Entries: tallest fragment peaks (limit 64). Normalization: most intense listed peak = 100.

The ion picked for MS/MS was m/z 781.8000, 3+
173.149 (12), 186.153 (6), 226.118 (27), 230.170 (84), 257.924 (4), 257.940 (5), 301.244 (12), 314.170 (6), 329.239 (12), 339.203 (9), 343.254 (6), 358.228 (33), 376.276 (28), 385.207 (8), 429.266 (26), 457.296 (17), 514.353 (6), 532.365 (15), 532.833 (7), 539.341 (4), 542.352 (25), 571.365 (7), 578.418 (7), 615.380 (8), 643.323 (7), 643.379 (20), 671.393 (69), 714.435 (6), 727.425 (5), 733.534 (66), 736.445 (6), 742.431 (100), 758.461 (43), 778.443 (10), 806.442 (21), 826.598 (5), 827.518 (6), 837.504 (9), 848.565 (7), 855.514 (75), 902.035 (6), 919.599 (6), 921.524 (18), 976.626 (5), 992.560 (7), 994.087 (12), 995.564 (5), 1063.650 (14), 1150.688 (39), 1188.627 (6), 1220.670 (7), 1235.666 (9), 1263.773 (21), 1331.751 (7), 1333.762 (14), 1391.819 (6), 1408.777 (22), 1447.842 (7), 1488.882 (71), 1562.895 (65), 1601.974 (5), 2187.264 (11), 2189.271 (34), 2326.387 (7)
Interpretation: [TMT6plex]-QALEALPQLSSGADK[TMT6plex]K[TMT6plex] (prob. 99%)
Molecular formula: C95[13C]12H182N23[15N]3O31 | Theoretical neutral mass: 2342.3778 Da | Precursor mass error: +0.2 ppm | Intensity explained: 61% | Bond coverage: 15 of 15 | From protein: Exocyst complex component 2 (EXOC2, A0A8C0REU8) | Order taken from the database: none
Fragment ions:
173.149 12 unknown
186.153 6 unknown
226.118 27 int PQ
230.170 84 tag ion
257.924 4 unknown
257.940 5 unknown
301.244 12 unknown
314.170 6 int ALE
329.239 12 unknown
339.203 9 int LPQ
343.254 6 unknown
358.228 33 b1
376.276 28 y1
385.207 8 int ALEA
429.266 26 b2
457.296 17 unknown
514.353 6 a3
532.365 15 unknown
532.833 7 unknown
539.341 4 unknown
542.352 25 b3
571.365 7 unknown
578.418 7 unknown
615.380 8 unknown
643.323 7 unknown
643.379 20 unknown
671.393 69 b4
714.435 6 a5
727.425 5 unknown
733.534 66 y2
736.445 6 unknown
742.431 100 b5
758.461 43 unknown
778.443 10 unknown
806.442 21 unknown
826.598 5 unknown
827.518 6 a6
837.504 9 b6-H2O
848.565 7 y3
855.514 75 b6
902.035 6 unknown
919.599 6 y4
921.524 18 unknown
976.626 5 y5
992.560 7 unknown
994.087 12 unknown
995.564 5 unknown
1063.650 14 y6
1150.688 39 y7
1188.627 6 unknown
1220.670 7 unknown
1235.666 9 unknown
1263.773 21 y8
1331.751 7 unknown
1333.762 14 unknown
1391.819 6 y9
1408.777 22 unknown
1447.842 7 unknown
1488.882 71 y10
1562.895 65 unknown
1601.974 5 y11
2187.264 11 unknown
2189.271 34 unknown
2326.387 7 unknown

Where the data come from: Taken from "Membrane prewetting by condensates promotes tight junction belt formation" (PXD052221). Sample from Canis lupus familiaris. Experimental condition: strain: MDCK-II. Digestion: trypsin. Instrument for these spectra: Orbitrap Fusion Lumos.